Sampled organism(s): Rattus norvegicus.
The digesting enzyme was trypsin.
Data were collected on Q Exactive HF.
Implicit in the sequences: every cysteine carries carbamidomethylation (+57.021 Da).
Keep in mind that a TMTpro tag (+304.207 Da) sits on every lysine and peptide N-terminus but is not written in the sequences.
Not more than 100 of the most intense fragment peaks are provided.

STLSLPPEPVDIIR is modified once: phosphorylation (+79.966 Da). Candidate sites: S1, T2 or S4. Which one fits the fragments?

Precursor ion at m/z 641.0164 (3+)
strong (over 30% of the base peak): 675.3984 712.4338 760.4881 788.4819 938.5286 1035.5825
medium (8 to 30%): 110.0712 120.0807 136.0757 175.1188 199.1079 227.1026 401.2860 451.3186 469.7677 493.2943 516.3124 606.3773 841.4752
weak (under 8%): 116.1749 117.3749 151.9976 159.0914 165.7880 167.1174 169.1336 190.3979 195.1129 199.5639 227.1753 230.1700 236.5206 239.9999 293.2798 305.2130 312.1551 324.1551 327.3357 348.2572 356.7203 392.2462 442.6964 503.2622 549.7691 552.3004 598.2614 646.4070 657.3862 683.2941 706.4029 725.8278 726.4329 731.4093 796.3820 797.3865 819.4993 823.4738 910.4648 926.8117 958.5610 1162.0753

The site that agrees with b2 at 493.2943 and b3 at 606.3773 is S4 and not T2. For b1 at 392.2462, b2 at 493.2943 and b3 at 606.3773, S4 gives a match and placement on S1 gives none. S4 is the modified position, so the peptide reads STLS(+79.97)LPPEPVDIIR.

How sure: 99%
Explained peaks: [(167.1174, "internal PP-CO"), (175.1188, "y1"), (195.1129, "internal PP"), (199.1079, "internal PE-CO"), (227.1026, "internal PE"), (227.1753, "internal II"), (305.2130, "cleaved tag"), (312.1551, "internal PVD"), (324.1551, "internal PPE"), (356.7203, "y6^2+"), (392.2462, "b1"), (401.2860, "y3"), (469.7677, "y8^2+"), (493.2943, "b2"), (516.3124, "y4"), (606.3773, "b3"), (675.3984, "b4-H3PO4"), (712.4338, "y6"), (788.4819, "b5-H3PO4"), (841.4752, "y7"), (938.5286, "y8"), (1035.5825, "y9")]